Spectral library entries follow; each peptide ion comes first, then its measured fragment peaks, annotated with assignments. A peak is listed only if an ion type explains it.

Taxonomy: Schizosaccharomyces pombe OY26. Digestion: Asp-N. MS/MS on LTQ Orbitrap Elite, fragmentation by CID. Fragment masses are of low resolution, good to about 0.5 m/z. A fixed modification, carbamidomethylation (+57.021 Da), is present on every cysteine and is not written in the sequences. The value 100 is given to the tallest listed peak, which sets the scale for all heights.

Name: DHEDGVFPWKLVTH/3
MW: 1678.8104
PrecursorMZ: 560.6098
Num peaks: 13
253.10 34 b2
440.96 82 y7++
469.33 30 y4
514.41 35 y8++
597.49 97 y5
635.29 39 b6-H2O
650.19 75 y11++
653.34 77 b6
714.58 100 y12++
753.84 29 b13-H2O++
783.46 44 y6
800.36 66 b7
880.51 56 y7
Certainty: firm, 99%